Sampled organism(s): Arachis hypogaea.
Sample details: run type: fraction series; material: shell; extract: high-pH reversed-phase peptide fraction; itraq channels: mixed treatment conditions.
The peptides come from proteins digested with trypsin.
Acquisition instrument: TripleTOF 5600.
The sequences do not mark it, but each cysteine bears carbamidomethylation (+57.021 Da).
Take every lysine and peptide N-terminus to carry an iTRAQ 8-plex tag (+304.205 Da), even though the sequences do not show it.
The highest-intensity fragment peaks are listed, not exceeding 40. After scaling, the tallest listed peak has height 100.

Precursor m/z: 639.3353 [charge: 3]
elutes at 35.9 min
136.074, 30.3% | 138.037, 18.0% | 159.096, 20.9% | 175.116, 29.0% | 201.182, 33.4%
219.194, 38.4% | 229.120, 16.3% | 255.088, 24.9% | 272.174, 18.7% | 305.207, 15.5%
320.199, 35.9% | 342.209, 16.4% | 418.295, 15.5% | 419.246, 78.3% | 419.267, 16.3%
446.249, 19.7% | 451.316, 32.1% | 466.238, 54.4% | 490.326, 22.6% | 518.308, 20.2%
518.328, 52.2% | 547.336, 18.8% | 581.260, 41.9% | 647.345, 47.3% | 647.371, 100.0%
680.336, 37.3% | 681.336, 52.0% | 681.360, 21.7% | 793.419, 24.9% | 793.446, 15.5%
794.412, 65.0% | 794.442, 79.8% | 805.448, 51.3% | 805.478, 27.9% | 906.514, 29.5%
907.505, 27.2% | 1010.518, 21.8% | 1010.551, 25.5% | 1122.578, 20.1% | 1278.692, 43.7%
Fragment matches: 136.074 (Imm-Y), 175.116 (y1), 466.238 (y3), 490.326 (a2), 518.328 (b2), 581.260 (y4), 647.371 (b3), 680.336 (y5), 793.419 (y6), 794.442 (b4), 906.514 (y7), 1010.518 (b6), 1122.578 (y9)
ID: NVEFSQ(+0.98)LIVDYQR (0.95)
Elemental formula: C79[13C]7H134N21[15N]O27 | Error: -8.0 ppm | Explained intensity: 40% | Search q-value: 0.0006 | Measured neutral mass: 1914.984 Da